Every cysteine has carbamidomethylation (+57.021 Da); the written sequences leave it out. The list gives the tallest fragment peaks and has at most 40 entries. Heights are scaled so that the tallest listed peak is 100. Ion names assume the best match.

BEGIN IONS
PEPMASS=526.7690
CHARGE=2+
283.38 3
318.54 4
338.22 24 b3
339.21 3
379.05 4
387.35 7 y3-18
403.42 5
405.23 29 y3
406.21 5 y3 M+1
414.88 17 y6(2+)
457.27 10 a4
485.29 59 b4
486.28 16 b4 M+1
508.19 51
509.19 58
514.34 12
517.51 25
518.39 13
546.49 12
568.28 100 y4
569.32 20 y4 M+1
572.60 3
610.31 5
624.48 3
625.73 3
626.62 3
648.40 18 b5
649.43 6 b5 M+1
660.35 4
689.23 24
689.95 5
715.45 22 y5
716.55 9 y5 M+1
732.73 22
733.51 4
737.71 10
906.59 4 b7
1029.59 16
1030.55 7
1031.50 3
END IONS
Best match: (pyro)-QLLFYEEK
ID confidence: confident
PTMs: cyclisation to pyroglutamate on the N-terminus
Molecular formula: C51H73N9O15
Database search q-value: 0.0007
Observed mass: 1051.523 Da

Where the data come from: The sample material stems from Populus tremula x Populus alba. Sample details: strain: INRA 717-1B4; material: leaf; extract: chitin bead affinity pull-down, SDS-PAGE gel slice in-gel tryptic digest. The digest was prepared with trypsin. The mass spectrometer was LTQ Orbitrap Velos. Fragment tolerance: 0.5 m/z.